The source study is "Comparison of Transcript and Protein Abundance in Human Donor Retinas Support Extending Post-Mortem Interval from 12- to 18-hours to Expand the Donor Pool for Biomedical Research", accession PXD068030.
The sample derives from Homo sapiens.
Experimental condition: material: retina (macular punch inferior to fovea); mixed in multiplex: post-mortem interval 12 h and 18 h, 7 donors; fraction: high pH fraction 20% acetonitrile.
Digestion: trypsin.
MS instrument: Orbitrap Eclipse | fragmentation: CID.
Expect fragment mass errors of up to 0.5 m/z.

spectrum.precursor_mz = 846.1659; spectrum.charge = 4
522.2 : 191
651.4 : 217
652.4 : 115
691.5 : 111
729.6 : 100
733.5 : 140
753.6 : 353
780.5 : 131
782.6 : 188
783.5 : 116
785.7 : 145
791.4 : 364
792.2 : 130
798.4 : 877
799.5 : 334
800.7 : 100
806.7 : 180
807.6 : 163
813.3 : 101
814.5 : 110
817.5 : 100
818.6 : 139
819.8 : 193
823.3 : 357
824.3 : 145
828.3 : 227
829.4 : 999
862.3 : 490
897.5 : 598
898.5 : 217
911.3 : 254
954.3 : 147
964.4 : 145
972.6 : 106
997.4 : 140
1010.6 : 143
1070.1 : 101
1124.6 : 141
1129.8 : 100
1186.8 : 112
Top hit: LM(+15.99)HPQPEDPAK(+304.21)ESYQDANLVFEEFAR [likely, 70%]; alternatively LMHP(+15.99)QPEDPAK(+304.21)ESYQDANLVFEEFAR [unlikely, 15%]; alternatively LMHPQP(+15.99)EDPAK(+304.21)ESYQDANLVFEEFAR [unlikely, 15%]
These differ only in where the modification sits.
Protein match: S-arrestin (SAG, P10523) | Taxon: Homo sapiens
Fragment ions for the first candidate: 522.2 -> y4+, 651.4 -> y5+, 652.4 -> y5+ 13C, 753.6 -> b17+++, 791.4 -> b18+++, 798.4 -> y6+, 799.5 -> y6+ 13C, 829.4 -> b19+++, 862.3 -> b20+++, 897.5 -> y7+, 898.5 -> y7+ 13C, 964.4 -> b8+, 972.6 -> b14++, 1010.6 -> y8+, 1070.1 -> b25+++, 1124.6 -> y9+, 1129.8 -> b17++, 1186.8 -> b18++